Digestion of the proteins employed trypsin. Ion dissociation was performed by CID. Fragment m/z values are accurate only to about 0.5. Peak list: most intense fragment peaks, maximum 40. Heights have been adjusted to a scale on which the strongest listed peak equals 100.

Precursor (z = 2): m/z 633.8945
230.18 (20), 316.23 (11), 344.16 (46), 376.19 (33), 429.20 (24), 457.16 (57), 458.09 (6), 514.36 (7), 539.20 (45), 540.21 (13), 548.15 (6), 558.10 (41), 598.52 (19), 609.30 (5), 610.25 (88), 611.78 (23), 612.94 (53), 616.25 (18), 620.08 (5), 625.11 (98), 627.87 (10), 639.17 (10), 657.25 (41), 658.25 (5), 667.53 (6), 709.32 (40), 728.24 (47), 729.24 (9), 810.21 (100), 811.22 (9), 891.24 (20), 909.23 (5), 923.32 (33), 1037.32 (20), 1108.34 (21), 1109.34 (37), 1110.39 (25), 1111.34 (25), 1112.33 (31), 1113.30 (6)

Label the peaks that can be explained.
810.21 is y(5)+; 625.11 is prec-H2O++; 610.25 is y(3)+; 457.16 is b(2)+; 728.24 is b(5)+; 344.16 is b(1)+; 539.20 is y(2)+; 657.25 is b(4)+; 558.10 is b(3)+; 709.32 is y(4)+; 376.19 is y(1)+; 923.32 is y(6)+; 429.20 is a(2)+; 891.24 is b(6)+; 316.23 is a(1)+; 639.17 is b(4)-H2O+; 811.22 is y(5)+ isotope; 729.24 is b(5)+ isotope; 458.09 is b(2)+ isotope; 658.25 is b(4)+ isotope

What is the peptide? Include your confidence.
[TMT6plex]-NITVAYK[TMT6plex] (almost certain, 99%)

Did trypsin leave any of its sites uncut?
Missed cleavages: none.